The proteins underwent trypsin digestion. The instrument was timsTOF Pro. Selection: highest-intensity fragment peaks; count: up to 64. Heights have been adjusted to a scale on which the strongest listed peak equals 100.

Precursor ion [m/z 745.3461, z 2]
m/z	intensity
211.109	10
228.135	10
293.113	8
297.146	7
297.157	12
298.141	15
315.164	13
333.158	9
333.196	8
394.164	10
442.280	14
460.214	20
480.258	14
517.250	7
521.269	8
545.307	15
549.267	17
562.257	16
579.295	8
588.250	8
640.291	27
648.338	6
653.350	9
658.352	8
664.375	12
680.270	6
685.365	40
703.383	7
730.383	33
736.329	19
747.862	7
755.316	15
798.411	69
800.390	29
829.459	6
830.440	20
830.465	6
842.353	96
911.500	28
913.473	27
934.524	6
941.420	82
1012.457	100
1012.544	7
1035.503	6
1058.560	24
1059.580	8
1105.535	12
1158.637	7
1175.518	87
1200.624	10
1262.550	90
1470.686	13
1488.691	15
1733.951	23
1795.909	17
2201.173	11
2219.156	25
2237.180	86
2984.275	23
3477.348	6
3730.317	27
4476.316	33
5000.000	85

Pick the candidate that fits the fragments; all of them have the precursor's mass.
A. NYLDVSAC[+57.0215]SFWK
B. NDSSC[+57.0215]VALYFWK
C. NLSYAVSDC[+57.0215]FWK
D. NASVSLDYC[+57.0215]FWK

The answer is NLSYAVSDC[+57.0215]FWK, option C.

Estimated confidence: 99%
Ion assignments: y2 (333.196) | y3 (480.258) | y4 (640.291) | y5 (755.316) | y6 (842.353) | y7 (941.420) | y8 (1012.457) | y9 (1175.518) | y10 (1262.550) | b2 (228.135) | b3 (315.164) | b5 (549.267) | b6 (648.338) | b2-NH3 (211.109) | b3-H2O (297.157) | b3-NH3 (298.141) | b4-H2O (460.214) | a5 (521.269) | p-H2O(2+) (736.329)